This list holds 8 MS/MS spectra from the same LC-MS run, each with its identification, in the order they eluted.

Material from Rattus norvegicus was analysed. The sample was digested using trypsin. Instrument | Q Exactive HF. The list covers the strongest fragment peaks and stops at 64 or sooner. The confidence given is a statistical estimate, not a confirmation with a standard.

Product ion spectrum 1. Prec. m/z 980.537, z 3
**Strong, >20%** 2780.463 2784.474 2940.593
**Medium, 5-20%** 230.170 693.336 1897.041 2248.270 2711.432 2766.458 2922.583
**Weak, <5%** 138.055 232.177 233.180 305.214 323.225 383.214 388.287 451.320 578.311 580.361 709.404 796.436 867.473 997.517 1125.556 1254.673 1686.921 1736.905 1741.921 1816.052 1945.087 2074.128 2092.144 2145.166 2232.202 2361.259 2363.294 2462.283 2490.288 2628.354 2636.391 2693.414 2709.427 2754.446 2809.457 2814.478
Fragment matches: y1 at 451.320; y2 at 580.361; y3 at 709.404; y4 at 796.436; y5 at 867.473; y7 at 1125.556; b3 at 578.311; b4 at 693.336; b6 at 1254.673; whole tag at 305.214
Likeliest peptide: [TMTpro]-GTDDK[TMTpro]EQK[TMTpro]EEASEEK[TMTpro], 90%

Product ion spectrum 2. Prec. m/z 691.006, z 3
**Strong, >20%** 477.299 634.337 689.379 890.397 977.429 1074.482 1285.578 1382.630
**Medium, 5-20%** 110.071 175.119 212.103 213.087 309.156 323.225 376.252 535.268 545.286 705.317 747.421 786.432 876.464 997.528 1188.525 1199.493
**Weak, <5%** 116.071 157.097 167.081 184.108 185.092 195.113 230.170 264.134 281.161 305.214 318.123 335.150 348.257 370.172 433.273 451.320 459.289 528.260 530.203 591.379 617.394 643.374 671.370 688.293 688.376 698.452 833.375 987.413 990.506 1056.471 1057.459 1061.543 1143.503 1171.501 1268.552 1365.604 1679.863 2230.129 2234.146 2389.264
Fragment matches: y1 at 175.119; y2 at 335.150; y4 at 545.286; y5 at 705.317; y6 at 833.375; y7 at 890.397; y8 at 977.429; y9 at 1074.482; y10 at 1188.525; y11 at 1285.578; y12 at 1382.630; b1 at 376.252; b2 at 477.299; b4 at 689.379; b5 at 786.432; b7 at 997.528; y2-17 at 318.123; y4-17 at 528.260; y5-17 at 688.293; y9-18 at 1056.471; y9-17 at 1057.459; y10-17 at 1171.501; y11-17 at 1268.552; y12-17 at 1365.604; b2-18 at 459.289; b4-18 at 671.370; a1 at 348.257; int PS-28 at 157.097; int PS-18 at 167.081; int PN-28 at 184.108; int PS at 185.092; int PP at 195.113; int PN at 212.103; int PD at 213.087; int PPN at 309.156; int PSGQ at 370.172; int PSGQC[Carbamidomethyl] at 530.203; whole tag at 305.214
Likeliest peptide: [TMTpro]-ATPDPPNPSGQC[Carbamidomethyl]PIC[Carbamidomethyl]R, 99%
Source protein: Mitochondrial ribosomal protein S18A (Mrps18a, Q6PDU2)

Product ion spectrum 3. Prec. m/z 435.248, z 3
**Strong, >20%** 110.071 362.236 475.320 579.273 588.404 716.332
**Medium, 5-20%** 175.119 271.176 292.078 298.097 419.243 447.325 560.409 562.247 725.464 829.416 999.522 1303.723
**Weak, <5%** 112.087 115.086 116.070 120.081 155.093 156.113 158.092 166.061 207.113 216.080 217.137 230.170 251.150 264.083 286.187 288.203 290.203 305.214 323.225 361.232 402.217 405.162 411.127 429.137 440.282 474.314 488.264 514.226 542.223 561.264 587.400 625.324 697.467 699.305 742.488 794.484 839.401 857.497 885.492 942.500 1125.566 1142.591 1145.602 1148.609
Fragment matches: y1 at 175.119; y2 at 288.203; y3 at 419.243; y4 at 579.273; y5 at 716.332; y6 at 829.416; y7 at 942.500; b1 at 362.236; b2 at 475.320; b3 at 588.404; b4 at 725.464; b5 at 885.492; y1-17 at 158.092; y2-17 at 271.176; y3-17 at 402.217; y4-18 at 561.264; y4-17 at 562.247; y5-17 at 699.305; a2 at 447.325; a3 at 560.409; a4 at 697.467; a5 at 857.497; parent at 1303.723; int LH at 251.150; int C[Carbamidomethyl]M-28 at 264.083; int C[Carbamidomethyl]M at 292.078; int HC[Carbamidomethyl] at 298.097; int C[Carbamidomethyl]MI at 405.162; int HC[Carbamidomethyl]M at 429.137; int LHC[Carbamidomethyl]M at 542.223; immonium H at 110.071; immonium R-17 at 112.087; whole tag at 305.214
Likeliest peptide: [TMTpro]-GLLHC[Carbamidomethyl]MIR, 99%
Source protein: Phosphorylase b kinase regulatory subunit alpha, skeletal muscle isoform (Phka1, Q64649)

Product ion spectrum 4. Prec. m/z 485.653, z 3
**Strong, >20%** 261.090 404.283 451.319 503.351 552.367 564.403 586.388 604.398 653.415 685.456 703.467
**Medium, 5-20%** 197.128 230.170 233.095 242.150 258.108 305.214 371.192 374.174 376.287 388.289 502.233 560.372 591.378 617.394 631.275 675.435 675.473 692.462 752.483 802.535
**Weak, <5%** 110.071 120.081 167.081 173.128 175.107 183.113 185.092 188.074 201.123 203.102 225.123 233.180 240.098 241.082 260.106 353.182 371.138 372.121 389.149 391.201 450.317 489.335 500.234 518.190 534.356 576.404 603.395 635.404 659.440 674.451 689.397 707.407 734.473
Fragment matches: y1 at 451.319; y2 at 552.367; y3 at 653.415; y4 at 752.483; b1 at 404.283; b2 at 503.351; b3 at 604.398; b4 at 703.467; b5 at 802.535; y2-18 at 534.356; y3-18 at 635.404; y4-18 at 734.473; b3-18 at 586.388; b4-18 at 685.456; a1 at 376.287; a3 at 576.404; a4 at 675.473; int VT-28 at 173.128; int TT-28 at 175.107; int VT-18 at 183.113; int TT-18 at 185.092; int VT at 201.123; int TT at 203.102; whole tag at 305.214
Likeliest peptide: [TMTpro]-VVTVVTTK[TMTpro], 99%
Source protein: Probable ATP-dependent RNA helicase DDX46 (Ddx46, Q62780)

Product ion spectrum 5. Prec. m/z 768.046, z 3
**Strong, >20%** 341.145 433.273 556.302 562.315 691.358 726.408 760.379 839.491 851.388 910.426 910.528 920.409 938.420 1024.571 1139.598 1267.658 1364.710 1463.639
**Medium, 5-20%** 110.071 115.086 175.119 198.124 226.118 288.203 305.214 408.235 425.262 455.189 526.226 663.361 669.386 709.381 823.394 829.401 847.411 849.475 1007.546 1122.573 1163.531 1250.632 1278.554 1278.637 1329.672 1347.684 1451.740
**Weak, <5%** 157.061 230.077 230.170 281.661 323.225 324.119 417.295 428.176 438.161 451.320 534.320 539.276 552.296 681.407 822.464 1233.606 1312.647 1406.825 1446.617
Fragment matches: y1 at 175.119; y2 at 288.203; y3 at 425.262; y4 at 556.302; y5 at 669.386; y6 at 726.408; y7 at 839.491; y8 at 910.528; y9 at 1024.571; y10 at 1139.598; y11 at 1267.658; y12 at 1364.710; y13 at 1451.740; b1 at 433.273; b2 at 562.315; b3 at 691.358; b4 at 851.388; b5 at 938.420; b7 at 1163.531; b8 at 1278.554; b10 at 1463.639; y3-17 at 408.235; y4-17 at 539.276; y6-17 at 709.381; y7-17 at 822.464; y9-17 at 1007.546; y10-17 at 1122.573; y11-17 at 1250.632; y12-17 at 1347.684; b5-18 at 920.409; b10-17 at 1446.617; a2 at 534.320; a3 at 663.361; a4 at 823.394; a5 at 910.426; int PQ-28 at 198.124; int PQ at 226.118; int DN at 230.077; int PQD at 341.145; int SPQD at 428.176; int PQDN at 455.189; int PQDNA at 526.226; immonium H at 110.071; whole tag at 305.214
Likeliest peptide: [TMTpro]-QEEC[Carbamidomethyl]SPQDNALGLMHLR, 99%

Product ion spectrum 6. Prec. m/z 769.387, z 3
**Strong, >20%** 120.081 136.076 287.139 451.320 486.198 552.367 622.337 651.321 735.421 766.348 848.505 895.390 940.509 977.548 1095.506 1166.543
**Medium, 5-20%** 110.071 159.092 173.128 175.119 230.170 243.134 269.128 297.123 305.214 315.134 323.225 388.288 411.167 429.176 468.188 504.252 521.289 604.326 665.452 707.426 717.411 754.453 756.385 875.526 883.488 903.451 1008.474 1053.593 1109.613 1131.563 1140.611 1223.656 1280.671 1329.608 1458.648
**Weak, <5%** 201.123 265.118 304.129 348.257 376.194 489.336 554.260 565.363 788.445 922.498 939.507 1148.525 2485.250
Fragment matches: y1 at 175.119; y3 at 376.194; y4 at 504.252; y5 at 651.321; y6 at 766.348; y7 at 895.390; y8 at 1008.474; y9 at 1095.506; y10 at 1166.543; y11 at 1329.608; y12 at 1458.648; b2 at 521.289; b3 at 622.337; b4 at 735.421; b5 at 848.505; b6 at 977.548; b7 at 1140.611; y10-18 at 1148.525; b3-18 at 604.326; b4-18 at 717.411; b9-18 at 1280.671; a4 at 707.426; int SL-28 at 173.128; int SL at 201.123; int IE at 243.134; immonium F at 120.081; immonium Y at 136.076; whole tag at 305.214
Likeliest peptide: [TMTpro]-TDTLIEYASLEDFQNSR, 99%
Likely co-fragmented peptide: [TMTpro]-NSSYFVEWIPNNVK[TMTpro]/3 at m/z 769.09, with y1 at 451.320; b4 at 756.385; y5 at 875.526; b5 at 903.451; b7 at 1131.563

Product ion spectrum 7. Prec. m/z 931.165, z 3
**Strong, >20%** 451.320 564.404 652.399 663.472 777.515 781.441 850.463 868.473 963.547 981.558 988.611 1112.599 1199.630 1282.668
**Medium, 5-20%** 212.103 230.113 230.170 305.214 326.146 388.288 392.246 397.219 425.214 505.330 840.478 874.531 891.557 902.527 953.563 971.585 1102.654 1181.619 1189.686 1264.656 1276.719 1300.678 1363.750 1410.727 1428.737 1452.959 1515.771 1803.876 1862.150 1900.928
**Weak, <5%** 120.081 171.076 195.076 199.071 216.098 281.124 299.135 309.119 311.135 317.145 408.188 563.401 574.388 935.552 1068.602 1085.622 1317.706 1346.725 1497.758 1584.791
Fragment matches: y1 at 451.320; y2 at 564.404; y3 at 663.472; y4 at 777.515; y5 at 891.557; y6 at 988.611; y7 at 1102.654; y8 at 1189.686; y9 at 1276.719; y10 at 1363.750; b1 at 392.246; b2 at 505.330; b3 at 652.399; b4 at 781.441; b5 at 868.473; b6 at 981.558; b7 at 1112.599; b8 at 1199.630; b9 at 1300.678; b10 at 1428.737; b11 at 1515.771; b14 at 1803.876; b15 at 1900.928; y5-17 at 874.531; y6-17 at 971.585; y7-17 at 1085.622; y10-17 at 1346.725; b5-18 at 850.463; b6-18 at 963.547; b8-18 at 1181.619; b9-18 at 1282.668; b10-18 at 1410.727; b11-18 at 1497.758; b12-18 at 1584.791; a5 at 840.478; a6 at 953.563; int NP at 212.103; int QS at 216.098; int TQ at 230.113; int SNP-18 at 281.124; int SNP at 299.135; int STQ at 317.145; int NPN at 326.146; int PNNV at 425.214; immonium F at 120.081; whole tag at 305.214
Likeliest peptide: [TMTpro]-SLFESIMSTQSSSNPNNVLK[TMTpro], 99%
Source protein: Phosphoribosylformylglycinamidine synthase (Pfas, D4AB17)

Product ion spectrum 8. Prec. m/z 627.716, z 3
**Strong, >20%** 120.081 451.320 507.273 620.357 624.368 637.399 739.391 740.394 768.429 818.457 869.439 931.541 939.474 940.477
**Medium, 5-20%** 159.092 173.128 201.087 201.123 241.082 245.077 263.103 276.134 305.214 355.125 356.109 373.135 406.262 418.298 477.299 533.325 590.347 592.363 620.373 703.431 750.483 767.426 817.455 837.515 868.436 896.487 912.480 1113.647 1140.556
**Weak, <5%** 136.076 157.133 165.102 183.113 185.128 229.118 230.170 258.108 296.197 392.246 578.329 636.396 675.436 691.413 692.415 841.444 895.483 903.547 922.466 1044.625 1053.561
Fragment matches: y1 at 451.320; y2 at 637.399; y3 at 750.483; y4 at 837.515; b1 at 418.298; b2 at 533.325; b3 at 590.347; b4 at 703.431; b5 at 818.457; b6 at 931.541; b7 at 1044.625; y2-17 at 620.373; b8-18 at 1113.647; a4 at 675.436; a6 at 903.547; immonium W at 159.092; whole tag at 305.214
Likeliest peptide: [TMTpro]-LDGLDLISIWK[TMTpro], 99%
Source protein: Alkaline phosphatase, tissue-nonspecific isozyme (Alpl, P08289)